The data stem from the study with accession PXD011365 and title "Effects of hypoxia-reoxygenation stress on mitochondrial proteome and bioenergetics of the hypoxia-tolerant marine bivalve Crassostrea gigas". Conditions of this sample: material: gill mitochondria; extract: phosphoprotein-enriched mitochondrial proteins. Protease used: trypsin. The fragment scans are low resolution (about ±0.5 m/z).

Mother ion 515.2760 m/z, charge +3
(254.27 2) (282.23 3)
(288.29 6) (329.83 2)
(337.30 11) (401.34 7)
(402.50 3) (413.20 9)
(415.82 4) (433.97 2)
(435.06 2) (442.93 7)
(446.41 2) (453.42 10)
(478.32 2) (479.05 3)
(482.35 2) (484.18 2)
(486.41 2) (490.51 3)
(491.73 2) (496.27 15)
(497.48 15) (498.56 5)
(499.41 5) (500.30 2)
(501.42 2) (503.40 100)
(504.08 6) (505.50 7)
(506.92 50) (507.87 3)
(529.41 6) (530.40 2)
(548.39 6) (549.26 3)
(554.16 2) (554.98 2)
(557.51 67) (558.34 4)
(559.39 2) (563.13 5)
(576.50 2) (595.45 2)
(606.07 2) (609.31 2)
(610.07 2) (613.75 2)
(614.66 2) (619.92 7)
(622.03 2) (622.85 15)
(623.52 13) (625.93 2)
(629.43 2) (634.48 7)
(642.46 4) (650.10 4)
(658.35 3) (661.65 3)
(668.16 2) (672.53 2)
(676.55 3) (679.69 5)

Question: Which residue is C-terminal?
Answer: Arginine (R)

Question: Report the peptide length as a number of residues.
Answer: The peptide has 13 residues.

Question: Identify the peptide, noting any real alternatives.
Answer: EGLMTKPEEQIIR - 99%

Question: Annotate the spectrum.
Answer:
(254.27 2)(none) (282.23 3)(none)
(288.29 6)(y2) (329.83 2)(none)
(337.30 11)(none) (401.34 7)(y3)
(402.50 3)(none) (413.20 9)(b4-H2O)
(415.82 4)(none) (433.97 2)(none)
(435.06 2)(none) (442.93 7)(none)
(446.41 2)(none) (453.42 10)(y11^3+)
(478.32 2)(none) (479.05 3)(none)
(482.35 2)(none) (484.18 2)(none)
(486.41 2)(none) (490.51 3)(none)
(491.73 2)(none) (496.27 15)(none)
(497.48 15)(none) (498.56 5)(none)
(499.41 5)(none) (500.30 2)(none)
(501.42 2)(none) (503.40 100)(none)
(504.08 6)(none) (505.50 7)(none)
(506.92 50)(y8^2+) (507.87 3)(none)
(529.41 6)(y4) (530.40 2)(y4 13C)
(548.39 6)(none) (549.26 3)(none)
(554.16 2)(none) (554.98 2)(none)
(557.51 67)(y9^2+) (558.34 4)(none)
(559.39 2)(none) (563.13 5)(none)
(576.50 2)(none) (595.45 2)(none)
(606.07 2)(none) (609.31 2)(none)
(610.07 2)(none) (613.75 2)(none)
(614.66 2)(none) (619.92 7)(none)
(622.03 2)(none) (622.85 15)(y10^2+)
(623.52 13)(none) (625.93 2)(none)
(629.43 2)(none) (634.48 7)(none)
(642.46 4)(none) (650.10 4)(none)
(658.35 3)(y5) (661.65 3)(none)
(668.16 2)(none) (672.53 2)(none)
(676.55 3)(none) (679.69 5)(none)

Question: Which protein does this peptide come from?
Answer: CARD domain-containing protein (A0A8W8LDB1), residues 615 to 627; number of other genes with the same peptide: 1.

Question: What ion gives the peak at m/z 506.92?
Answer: The identity of the m/z 506.92 peak is y8^2+: the last 8 residues (KPEEQIIR), charge 2+.